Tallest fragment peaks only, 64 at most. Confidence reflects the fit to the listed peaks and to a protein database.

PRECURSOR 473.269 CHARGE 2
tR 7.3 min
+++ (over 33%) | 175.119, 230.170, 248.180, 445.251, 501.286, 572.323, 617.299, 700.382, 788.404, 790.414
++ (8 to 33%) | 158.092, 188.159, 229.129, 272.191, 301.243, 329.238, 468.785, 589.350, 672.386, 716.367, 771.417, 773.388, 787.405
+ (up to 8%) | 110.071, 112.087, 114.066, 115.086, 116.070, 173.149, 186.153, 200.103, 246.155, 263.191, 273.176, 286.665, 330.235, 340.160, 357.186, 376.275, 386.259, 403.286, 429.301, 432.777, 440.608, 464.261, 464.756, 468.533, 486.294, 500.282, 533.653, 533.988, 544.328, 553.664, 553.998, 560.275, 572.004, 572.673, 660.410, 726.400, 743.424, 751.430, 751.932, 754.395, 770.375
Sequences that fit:
  (tmt)-VGDAQAR [very high]
Modifications: a TMT 6/10/11-plex tag on the N-terminus; Explained intensity: 59%; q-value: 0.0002; Residues the ladder does not order: none
Peak labels: imm(R-17) (112.087) | y1-17 (158.092) | y1 (175.119) | internal AQ (200.103) | y2-17 (229.129) | cleaved tag (230.170) | y2 (246.155) | a1 (301.243) | b1 (329.238) | y3-17 (357.186) | b2 (386.259) | y4 (445.251) | p-18^2 (464.261) | p-17^2 (464.756) | b3 (501.286) | a4 (544.328) | y5 (560.275) | b4 (572.323) | y6 (617.299) | a5 (672.386) | b5 (700.382) | a6 (743.424) | b6-17 (754.395) | b6 (771.417)

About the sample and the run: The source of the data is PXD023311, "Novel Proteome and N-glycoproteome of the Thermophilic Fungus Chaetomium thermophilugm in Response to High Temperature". Origin (species): Thermochaetoides thermophila. Digestion of the proteins employed trypsin. MS instrument: Q Exactive Plus | fragmentation: HCD.